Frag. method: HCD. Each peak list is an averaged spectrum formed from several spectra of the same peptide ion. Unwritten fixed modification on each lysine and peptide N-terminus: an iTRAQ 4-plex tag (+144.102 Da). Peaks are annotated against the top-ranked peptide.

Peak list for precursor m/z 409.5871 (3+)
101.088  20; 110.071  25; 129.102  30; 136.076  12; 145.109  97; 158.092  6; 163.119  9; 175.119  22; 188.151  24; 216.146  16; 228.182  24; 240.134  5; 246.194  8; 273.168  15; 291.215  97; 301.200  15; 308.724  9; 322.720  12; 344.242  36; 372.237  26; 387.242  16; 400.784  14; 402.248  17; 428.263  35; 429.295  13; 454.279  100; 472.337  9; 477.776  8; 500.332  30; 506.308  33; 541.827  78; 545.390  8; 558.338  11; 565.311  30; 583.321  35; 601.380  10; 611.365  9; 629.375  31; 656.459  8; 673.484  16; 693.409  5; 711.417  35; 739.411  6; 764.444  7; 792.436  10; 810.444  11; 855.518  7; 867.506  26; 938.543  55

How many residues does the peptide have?
7 residues.

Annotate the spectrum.
ion	m/z
Y immonium	136.076
tag ion	145.109
a(1)	188.151
b(1)	216.146
b(2)	273.168
y(1)	291.215
b(4)^2	322.720
a(3)	344.242
b(3)	372.237
b(5)^2	387.242
internal KE	402.248
y(4)^2	428.263
internal GVK	429.295
y(2)	454.279
y(6)^2	506.308
internal GVKE	558.338
y(3)-H2O	565.311
y(3)	583.321
y(4)	855.518

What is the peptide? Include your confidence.
AGVKEYK [0.99]

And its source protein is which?
Ribulose bisphosphate carboxylase large chain (rbcL, O03042), residues 15 to 21.

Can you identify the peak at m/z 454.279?
At m/z 454.279 the ion is y(2), which denotes the last 2 residues (YK), charge 1+.

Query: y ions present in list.
y1, y2, y3, y4 and y6.

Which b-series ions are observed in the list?
b1, b2, b3, b4 and b5.